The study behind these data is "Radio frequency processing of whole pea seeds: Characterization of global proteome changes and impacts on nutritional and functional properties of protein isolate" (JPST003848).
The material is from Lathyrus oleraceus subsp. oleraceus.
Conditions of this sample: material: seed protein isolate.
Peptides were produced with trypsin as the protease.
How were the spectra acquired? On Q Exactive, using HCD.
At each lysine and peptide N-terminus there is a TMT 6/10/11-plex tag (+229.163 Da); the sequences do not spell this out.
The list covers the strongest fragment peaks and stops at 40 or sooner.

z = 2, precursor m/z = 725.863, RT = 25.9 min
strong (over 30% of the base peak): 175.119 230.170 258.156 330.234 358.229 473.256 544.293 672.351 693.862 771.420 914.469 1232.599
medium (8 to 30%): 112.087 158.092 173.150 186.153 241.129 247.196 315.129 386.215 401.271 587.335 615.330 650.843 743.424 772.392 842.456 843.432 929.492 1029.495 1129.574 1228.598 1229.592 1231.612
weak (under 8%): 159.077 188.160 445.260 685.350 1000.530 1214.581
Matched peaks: 175.119 is y1 +R | 358.229 is b1 +Q | 473.256 is b2 +D | 544.293 is b3 +A | 615.330 is b4 +A | 672.351 is b5 +G | 771.420 is b6 +V | 842.456 is b7 +A | 929.492 is b8 +S | 1000.530 is b9 +A | 1129.574 is b10 +E | 158.092 is y1-17 | 258.156 is y2-64 | 772.392 is y8-64 | 843.432 is y9-64 | 914.469 is y10-64 | 1029.495 is y11-64 | 330.234 is a1 | 445.260 is a2 | 587.335 is a4 | 743.424 is a6 | 693.862 is precursor-64^2+ | 159.077 is int(AS) | 315.129 is int(DAAG) | 112.087 is imm(R-17) | 230.170 is tag ion
Likeliest peptide: QDAAGVASAEM(+15.99)R
Est. probability: 99%
Modifications: oxidation on M11; Formula: C55[13C]4H100N17[15N]O22S; Calculated monoisotopic mass: 1449.7085 Da; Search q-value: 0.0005; Taxon: Pisum sativum; Neutral mass: 1449.711 Da; Residues whose order the peaks leave open: none